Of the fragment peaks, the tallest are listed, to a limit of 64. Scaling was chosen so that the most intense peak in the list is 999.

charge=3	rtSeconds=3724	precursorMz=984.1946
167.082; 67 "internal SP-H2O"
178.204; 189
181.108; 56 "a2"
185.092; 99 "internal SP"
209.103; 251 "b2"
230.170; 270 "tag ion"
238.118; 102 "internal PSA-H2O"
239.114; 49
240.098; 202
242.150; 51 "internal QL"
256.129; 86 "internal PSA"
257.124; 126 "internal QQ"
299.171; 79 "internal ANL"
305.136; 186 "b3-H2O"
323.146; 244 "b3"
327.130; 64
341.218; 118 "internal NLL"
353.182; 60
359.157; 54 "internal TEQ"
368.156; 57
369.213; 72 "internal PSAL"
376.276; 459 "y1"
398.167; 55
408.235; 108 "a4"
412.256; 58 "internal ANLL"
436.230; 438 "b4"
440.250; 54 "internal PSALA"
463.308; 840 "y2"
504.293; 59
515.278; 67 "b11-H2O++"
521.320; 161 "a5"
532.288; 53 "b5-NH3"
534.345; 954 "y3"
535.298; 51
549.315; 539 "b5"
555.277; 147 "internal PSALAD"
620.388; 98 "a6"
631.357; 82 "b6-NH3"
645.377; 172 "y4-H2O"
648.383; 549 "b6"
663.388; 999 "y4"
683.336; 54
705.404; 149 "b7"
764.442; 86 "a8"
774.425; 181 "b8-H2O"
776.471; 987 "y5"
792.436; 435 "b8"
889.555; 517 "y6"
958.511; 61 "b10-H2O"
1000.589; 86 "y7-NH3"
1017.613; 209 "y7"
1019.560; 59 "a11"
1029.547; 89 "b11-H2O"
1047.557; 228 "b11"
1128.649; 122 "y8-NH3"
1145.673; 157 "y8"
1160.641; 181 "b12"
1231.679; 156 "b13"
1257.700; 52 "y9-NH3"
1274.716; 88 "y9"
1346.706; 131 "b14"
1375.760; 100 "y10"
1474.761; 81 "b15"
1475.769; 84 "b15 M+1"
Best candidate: HANLLVGSPSALADQTTEQQLLEASK(+229.16) (0.99)
Modifications: a TMT 6/10/11-plex tag on K26
Chemical formula: C124[13C]4H213N34[15N]O44
Monoisotopic mass: 2949.5610 Da
Precursor error: +0.3 ppm
Matched intensity: 93%
Protein match: Aspartate dehydrogenase domain-containing protein (Aspdh, Q9DCQ2)
Position in protein: 94-119
Protein's organism: Mus musculus
Measured neutral mass: 2949.562 Da
Residues the ladder does not order: H1-A2, P9-A11

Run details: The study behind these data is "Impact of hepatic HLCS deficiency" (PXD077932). Sample from Mus musculus. Protease for the digest: trypsin. For these measurements the instrument was Orbitrap Fusion Lumos and fragmentation was done by HCD.